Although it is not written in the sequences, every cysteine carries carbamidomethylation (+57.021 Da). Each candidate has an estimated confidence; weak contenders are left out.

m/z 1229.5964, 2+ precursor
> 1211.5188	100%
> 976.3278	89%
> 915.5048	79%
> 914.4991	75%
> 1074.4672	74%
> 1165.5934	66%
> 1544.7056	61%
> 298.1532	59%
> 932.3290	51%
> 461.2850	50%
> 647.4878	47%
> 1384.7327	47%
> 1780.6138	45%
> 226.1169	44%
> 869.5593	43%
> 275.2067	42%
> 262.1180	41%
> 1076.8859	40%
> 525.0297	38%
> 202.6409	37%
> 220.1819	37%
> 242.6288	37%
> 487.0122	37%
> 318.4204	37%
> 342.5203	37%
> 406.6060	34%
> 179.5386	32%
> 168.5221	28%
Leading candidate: FGGATGNFNAHHVAYPQIDWKK (0.90)
Theoretical neutral mass: 2457.1978 Da
Explained intensity: 40%
Bond coverage: 6 of 21
Protein match: Adenylosuccinate lyase (Fjoh_5015, A5F9V7)
Organism: Flavobacterium johnsoniae
Precursor neutral mass: 2457.178 Da
Residues whose order the peaks leave open: F1-G3, A4-H11, V13-Y15, P16-D19
Peak assignments: 262.1180 -> b3 | 275.2067 -> y2 | 461.2850 -> y3 | 914.4991 -> y7 | 915.5048 -> y7 iso1 | 1074.4672 -> b11 | 1211.5188 -> b12 | 1384.7327 -> y11 | 1544.7056 -> b15

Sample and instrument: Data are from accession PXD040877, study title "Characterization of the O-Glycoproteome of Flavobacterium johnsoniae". Taxonomy: Flavobacterium johnsoniae UW101. Sample details: strain: UW101; material: soluble fraction; extract: SDS-PAGE gel bands, trypsin digest. The protease used was trypsin. The instrument in this experiment was Orbitrap Fusion Lumos.